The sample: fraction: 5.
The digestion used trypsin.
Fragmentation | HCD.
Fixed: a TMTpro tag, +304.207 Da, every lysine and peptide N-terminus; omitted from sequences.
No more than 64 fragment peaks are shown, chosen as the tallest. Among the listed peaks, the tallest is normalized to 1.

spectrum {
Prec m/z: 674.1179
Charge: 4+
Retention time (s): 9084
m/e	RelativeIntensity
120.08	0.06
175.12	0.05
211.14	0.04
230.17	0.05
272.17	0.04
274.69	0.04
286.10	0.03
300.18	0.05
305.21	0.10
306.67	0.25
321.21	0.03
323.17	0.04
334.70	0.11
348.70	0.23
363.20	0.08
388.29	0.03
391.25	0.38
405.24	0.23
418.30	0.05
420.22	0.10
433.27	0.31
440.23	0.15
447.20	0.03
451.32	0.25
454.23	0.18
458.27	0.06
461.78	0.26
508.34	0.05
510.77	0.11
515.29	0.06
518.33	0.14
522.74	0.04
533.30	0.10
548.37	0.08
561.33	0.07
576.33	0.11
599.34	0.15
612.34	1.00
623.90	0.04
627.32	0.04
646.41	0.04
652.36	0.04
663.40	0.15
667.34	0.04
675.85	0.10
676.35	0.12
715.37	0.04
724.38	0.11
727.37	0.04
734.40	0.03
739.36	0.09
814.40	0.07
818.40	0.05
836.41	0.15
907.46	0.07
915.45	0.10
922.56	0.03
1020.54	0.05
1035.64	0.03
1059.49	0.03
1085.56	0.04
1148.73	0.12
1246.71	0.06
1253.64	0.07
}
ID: QPS[+79.9663]PLLLLPPPAGLTSDPGPSVR [95%]
Mods: phosphorylation on S3 | Molecular formula: C113[13C]7H199N28[15N]2O37P | Backbone bonds with an ion: 14 of 22 | Observed mass: 2692.442 Da | Order not shown by the fragments: P2-L5, P11-A12, G13-L14, P20-V22
Fragment ions: y1 175.12, internal PL 211.14, cleaved tag 305.21, y6^2 306.67, internal PPAG 323.17, internal PPPA 363.20, internal PPPAG 420.22, b1 433.27, y4 458.27, y5 515.29, internal PPPAGL 533.30, b3-H3PO4 599.34, y6 612.34, y13^2 627.32, y14^2 675.85, y14^2 13C 676.35, y15-H2O^2 715.37, y15^2 724.38, y7 727.37, y8 814.40, b5 907.46, y9 915.45, b6-H3PO4 922.56, b6 1020.54, b7-H3PO4 1035.64, y11 1085.56, b8-H3PO4 1148.73, b8 1246.71, y13 1253.64